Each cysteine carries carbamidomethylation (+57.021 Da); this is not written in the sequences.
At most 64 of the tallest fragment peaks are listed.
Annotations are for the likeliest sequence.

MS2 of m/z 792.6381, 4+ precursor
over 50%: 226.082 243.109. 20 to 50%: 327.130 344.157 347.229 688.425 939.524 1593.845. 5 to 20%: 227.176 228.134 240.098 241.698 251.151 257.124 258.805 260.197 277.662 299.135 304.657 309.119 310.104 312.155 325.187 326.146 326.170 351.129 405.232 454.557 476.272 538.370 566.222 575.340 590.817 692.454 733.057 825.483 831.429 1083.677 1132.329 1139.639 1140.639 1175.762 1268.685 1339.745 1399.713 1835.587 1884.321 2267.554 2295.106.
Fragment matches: {"b2-NH3": 226.082, "int IN": 228.134, "b2": 243.109, "int HL": 251.151, "int QQ": 257.124, "y2": 260.197, "b3-H2O": 326.146, "int PVE": 326.170, "b3-NH3": 327.130, "b3": 344.157, "y3": 347.229, "y4": 476.272, "y5": 575.340, "y6": 688.425, "y7": 825.483, "y8": 939.524, "y10": 1139.639, "y10 isotope": 1140.639, "y11": 1268.685, "y14": 1593.845}
Proposed sequence: NQTSQQQLDDQCKPVEESINHLVESLK [90%]
PTMs: only the fixed ones | Elemental formula: C131H215N39O50S | Mass error: +1.0 ppm | Matched intensity: 68% | Precursor neutral mass: 3166.523 Da

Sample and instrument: The digesting enzyme was trypsin. Measurements were performed with Q Exactive as the instrument.